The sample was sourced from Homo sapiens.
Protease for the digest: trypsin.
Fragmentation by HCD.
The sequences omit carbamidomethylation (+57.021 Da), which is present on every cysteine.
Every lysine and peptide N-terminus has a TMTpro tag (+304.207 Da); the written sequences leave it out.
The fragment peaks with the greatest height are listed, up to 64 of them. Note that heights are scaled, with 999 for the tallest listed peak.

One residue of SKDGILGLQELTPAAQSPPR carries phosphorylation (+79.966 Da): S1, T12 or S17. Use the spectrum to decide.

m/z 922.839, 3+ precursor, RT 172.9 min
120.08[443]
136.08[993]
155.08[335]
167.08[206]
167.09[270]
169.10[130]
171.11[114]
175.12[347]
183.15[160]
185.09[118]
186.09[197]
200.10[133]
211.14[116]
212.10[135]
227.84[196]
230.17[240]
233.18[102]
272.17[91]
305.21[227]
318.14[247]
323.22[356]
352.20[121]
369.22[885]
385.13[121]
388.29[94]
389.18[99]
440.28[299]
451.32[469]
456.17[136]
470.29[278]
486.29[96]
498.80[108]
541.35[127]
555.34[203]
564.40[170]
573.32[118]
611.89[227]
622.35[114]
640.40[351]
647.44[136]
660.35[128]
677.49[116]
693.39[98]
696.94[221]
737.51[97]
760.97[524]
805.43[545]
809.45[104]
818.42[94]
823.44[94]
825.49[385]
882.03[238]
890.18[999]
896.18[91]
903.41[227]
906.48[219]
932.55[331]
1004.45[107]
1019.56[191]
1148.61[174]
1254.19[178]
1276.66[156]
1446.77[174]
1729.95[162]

Result: site S17, SKDGILGLQELTPAAQS(ph)PPR. The modification must be on S17, not on T12, to fit y8 at 903.41 and b12^2+ at 932.55. The assignment to S17 agrees with b7^2+ at 640.40, b9^2+ at 760.97 and b10^2+ at 825.49, while the assignment to S1 does not.

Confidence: confident
Peak labels:
  169.10 internal PA
  171.11 internal GI
  175.12 y1
  200.10 internal AQ
  272.17 y2
  305.21 whole tag
  352.20 y3-NH3
  369.22 y3
  470.29 b3^2+
  498.80 b4^2+
  555.34 b5^2+
  611.89 b6^2+
  640.40 b7^2+
  696.94 b8^2+
  760.97 b9^2+
  805.43 y8-H3PO4
  825.49 b10^2+
  882.03 b11^2+
  890.18 precursor-H3PO4^3+
  903.41 y8
  906.48 y9-H3PO4
  932.55 b12^2+
  1004.45 y9
  1019.56 y10-H3PO4
  1148.61 y11-H3PO4
  1276.66 y12-H3PO4
  1446.77 y14-H3PO4
  1729.95 y17-H3PO4